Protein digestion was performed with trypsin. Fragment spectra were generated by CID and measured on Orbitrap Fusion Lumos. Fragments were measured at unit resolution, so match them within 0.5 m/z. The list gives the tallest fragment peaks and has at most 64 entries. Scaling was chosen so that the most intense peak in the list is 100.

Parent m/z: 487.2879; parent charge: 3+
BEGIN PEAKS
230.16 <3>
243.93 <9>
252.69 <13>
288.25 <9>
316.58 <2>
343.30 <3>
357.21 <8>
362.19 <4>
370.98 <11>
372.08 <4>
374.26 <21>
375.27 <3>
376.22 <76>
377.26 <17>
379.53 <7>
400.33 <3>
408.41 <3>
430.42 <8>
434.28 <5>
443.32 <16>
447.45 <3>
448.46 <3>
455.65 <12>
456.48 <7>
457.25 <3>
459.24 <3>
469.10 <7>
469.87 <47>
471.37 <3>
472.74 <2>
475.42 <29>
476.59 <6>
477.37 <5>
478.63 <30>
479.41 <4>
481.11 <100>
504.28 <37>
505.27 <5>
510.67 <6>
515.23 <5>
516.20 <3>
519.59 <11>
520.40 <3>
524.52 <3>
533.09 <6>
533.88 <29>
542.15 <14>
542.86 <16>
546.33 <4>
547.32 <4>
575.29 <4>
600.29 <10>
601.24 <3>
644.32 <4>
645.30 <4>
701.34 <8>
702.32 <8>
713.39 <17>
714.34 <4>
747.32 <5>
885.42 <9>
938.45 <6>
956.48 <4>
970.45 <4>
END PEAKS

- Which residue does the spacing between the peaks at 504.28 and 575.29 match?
  The distance between the peaks is 71.01, which fits the residue mass of alanine (A), 71.04.

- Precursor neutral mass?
  1458.842 Da, i.e. (m/z − 1.00728) × 3.

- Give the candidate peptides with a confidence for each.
  1) (tmt)-IEELNGAQK(tmt) [near certain, 99%]

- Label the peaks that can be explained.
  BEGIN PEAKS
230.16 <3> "none"
243.93 <9> "none"
252.69 <13> "y2^2"
288.25 <9> "y3^2"
316.58 <2> "none"
343.30 <3> "b1"
357.21 <8> "none"
362.19 <4> "none"
370.98 <11> "none"
372.08 <4> "none"
374.26 <21> "none"
375.27 <3> "none"
376.22 <76> "y1"
377.26 <17> "y1 iso1"
379.53 <7> "none"
400.33 <3> "none"
408.41 <3> "none"
430.42 <8> "y6^2"
434.28 <5> "none"
443.32 <16> "b6^2"
447.45 <3> "none"
448.46 <3> "none"
455.65 <12> "none"
456.48 <7> "none"
457.25 <3> "none"
459.24 <3> "none"
469.10 <7> "none"
469.87 <47> "b7-18^2"
471.37 <3> "none"
472.74 <2> "none"
475.42 <29> "none"
476.59 <6> "none"
477.37 <5> "none"
478.63 <30> "b7^2"
479.41 <4> "none"
481.11 <100> "parent-18^3"
504.28 <37> "y2"
505.27 <5> "y2 iso1"
510.67 <6> "none"
515.23 <5> "none"
516.20 <3> "none"
519.59 <11> "none"
520.40 <3> "none"
524.52 <3> "none"
533.09 <6> "none"
533.88 <29> "b8-18^2"
542.15 <14> "none"
542.86 <16> "b8^2"
546.33 <4> "none"
547.32 <4> "none"
575.29 <4> "y3"
600.29 <10> "none"
601.24 <3> "none"
644.32 <4> "none"
645.30 <4> "none"
701.34 <8> "none"
702.32 <8> "none"
713.39 <17> "none"
714.34 <4> "none"
747.32 <5> "none"
885.42 <9> "b6"
938.45 <6> "none"
956.48 <4> "b7"
970.45 <4> "none"
END PEAKS

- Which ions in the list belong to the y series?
  y1, y2, y3 and y6.

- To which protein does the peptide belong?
  Carboxylic ester hydrolase (Ces2, A0A9K3Y7J9), residues 548 to 556.

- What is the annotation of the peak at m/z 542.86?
  m/z 542.86 represents b8^2, namely the first 8 residues (IEELNGAQ), charge 2+.

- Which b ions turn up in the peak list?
  b1, b6, b7 and b8.